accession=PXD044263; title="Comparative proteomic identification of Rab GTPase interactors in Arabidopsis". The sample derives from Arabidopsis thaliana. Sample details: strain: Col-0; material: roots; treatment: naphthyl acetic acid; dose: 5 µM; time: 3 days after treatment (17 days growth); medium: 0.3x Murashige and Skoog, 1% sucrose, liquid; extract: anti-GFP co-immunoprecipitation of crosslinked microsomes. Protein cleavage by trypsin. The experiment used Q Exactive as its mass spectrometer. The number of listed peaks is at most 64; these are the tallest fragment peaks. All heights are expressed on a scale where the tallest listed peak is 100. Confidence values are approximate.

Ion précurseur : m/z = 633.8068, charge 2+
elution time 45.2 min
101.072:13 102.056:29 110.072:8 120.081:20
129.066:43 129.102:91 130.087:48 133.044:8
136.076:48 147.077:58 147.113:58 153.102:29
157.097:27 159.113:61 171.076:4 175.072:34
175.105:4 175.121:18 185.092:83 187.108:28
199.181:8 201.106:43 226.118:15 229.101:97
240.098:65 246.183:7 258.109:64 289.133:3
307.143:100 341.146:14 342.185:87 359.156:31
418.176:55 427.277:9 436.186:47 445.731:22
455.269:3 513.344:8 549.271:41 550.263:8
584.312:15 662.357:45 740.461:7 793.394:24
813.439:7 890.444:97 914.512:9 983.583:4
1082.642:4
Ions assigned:
ion	m/z
y1	147.113
y2	307.143
y3	436.186
y4	549.271
y5	662.357
y6	793.394
y7	890.444
y7++	445.731
b2	175.072
y1-H2O	129.102
y1-NH3	130.087
y2-H2O	289.133
y3-H2O	418.176
b3-H2O	258.109
b4-H2O	359.156
a2	147.077
int. PM-CO	201.106
int. PM	229.101
int. PML	342.185
int. PMLI	455.269
int. PMLIE	584.312
imm E	102.056
imm C(cam)	133.044
Putative IDs: {"SSTTPMLIEC(+57.02)K": "99%"}
Modified residues: carbamidomethylation on C10
Elemental formula: C52H91N13O19S2
Explained intensity: 67%
Cleavages seen: 8 of 10
Neutral mass: 1265.599 Da
Order not shown by the fragments: none